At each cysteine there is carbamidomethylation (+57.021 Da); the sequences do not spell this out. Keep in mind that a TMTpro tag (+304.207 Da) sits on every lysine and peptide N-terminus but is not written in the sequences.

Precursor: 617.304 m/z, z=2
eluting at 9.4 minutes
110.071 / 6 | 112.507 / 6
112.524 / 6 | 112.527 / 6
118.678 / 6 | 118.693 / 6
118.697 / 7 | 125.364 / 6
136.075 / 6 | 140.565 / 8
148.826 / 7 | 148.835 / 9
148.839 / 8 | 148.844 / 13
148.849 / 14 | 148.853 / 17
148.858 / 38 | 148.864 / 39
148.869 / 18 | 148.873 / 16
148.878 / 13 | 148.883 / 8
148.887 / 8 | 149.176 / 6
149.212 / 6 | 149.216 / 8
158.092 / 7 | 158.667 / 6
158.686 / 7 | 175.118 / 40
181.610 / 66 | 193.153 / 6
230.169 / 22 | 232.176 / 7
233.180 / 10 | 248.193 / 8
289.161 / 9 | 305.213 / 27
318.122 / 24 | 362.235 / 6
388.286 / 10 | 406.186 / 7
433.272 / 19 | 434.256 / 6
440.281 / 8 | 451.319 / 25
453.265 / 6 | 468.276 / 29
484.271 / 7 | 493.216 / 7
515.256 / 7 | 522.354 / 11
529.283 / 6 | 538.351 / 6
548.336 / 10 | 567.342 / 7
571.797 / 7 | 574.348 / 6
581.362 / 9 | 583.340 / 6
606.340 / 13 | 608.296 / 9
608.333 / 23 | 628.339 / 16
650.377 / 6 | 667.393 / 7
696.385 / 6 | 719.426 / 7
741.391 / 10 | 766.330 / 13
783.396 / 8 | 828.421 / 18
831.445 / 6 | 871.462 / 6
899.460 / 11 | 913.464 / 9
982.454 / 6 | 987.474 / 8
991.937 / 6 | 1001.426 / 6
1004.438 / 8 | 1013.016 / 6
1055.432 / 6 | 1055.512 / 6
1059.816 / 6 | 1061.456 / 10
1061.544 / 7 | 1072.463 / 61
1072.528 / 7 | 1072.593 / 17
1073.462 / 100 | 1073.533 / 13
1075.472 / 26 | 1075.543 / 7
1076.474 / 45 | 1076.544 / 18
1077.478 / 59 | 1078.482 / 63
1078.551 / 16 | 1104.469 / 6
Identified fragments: 136.08 (Y immonium), 158.09 (y(1)-NH3), 175.12 (y(1)), 305.21 (cleaved tag), 318.12 (y(2)-NH3), 406.19 (y(3)), 440.28 (a(1)), 468.28 (b(1)), 493.22 (y(4)), 581.36 (b(2)), 608.30 (precursor-H2O++), 741.39 (b(3)), 766.33 (y(6)), 828.42 (b(4)), 871.46 (a(5)), 899.46 (b(5))
Sequence: YLCSACR
P(correct): 90%
Modified residues: only the fixed ones
Elemental formula: C45[13C]7H85N13[15N]2O15S2
Theoretical neutral mass: 1232.5967 Da
Intensity explained: 16%
Protein match: TNF receptor-associated factor 2 (TRAF2, Q12933)
Residues: 32-38
Organism: Homo sapiens

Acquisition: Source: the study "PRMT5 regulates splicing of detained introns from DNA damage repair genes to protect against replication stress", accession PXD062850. The sample analysed here came from Homo sapiens. The digesting enzyme was trypsin. Run on Orbitrap Eclipse, fragmented with HCD.